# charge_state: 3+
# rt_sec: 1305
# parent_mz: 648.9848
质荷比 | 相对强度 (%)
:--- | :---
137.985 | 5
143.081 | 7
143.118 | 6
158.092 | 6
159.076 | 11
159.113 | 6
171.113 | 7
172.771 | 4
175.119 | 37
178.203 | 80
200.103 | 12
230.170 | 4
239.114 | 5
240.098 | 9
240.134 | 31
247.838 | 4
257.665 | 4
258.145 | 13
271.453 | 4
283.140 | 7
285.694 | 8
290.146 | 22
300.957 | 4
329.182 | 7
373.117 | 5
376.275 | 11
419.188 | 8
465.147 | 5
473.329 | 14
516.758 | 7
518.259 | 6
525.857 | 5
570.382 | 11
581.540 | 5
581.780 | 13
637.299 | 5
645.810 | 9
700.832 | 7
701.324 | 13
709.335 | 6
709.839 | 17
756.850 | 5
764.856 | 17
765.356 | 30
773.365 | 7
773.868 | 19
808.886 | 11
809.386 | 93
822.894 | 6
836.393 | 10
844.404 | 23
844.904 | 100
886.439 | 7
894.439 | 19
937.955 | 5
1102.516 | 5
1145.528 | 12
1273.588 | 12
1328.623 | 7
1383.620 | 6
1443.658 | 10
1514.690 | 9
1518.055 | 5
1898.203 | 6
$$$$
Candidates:
1) ASVAAQQQEETQRVEDR, 99%
Mods: none | Monoisotopic mass: 1943.9297 Da | Mass error: +1.5 ppm | Matched intensity: 29% | Backbone bonds with an ion: 10 of 16 | From protein: E3 ubiquitin-protein ligase ZNF598 (Znf598, Q80YR4)
Peaks accounted for: {"y1-NH3": 158.092, "b2": 159.076, "y1": 175.119, "b3-H2O": 240.134, "b3": 258.145, "y2": 290.146, "b4": 329.182, "y3": 419.188, "y8++": 516.758, "y4": 518.259, "y11++": 709.335, "y12-NH3++": 764.856, "y12-NH3++ isotope": 765.356, "y12++": 773.365, "y13++": 808.886, "y14++": 844.404, "y7-NH3": 886.439}

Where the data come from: The sample under study is from Mus musculus. Experimental condition: run type: fraction series; material: liver; genotype: Hlcs floxed; time: 24 h fasted; tmt mix: eGFP-injected control and iCre-injected Hlcs liver knockout; fraction: 16. Enzyme: trypsin. The instrument was Orbitrap Fusion Lumos, and the fragmentation method was HCD.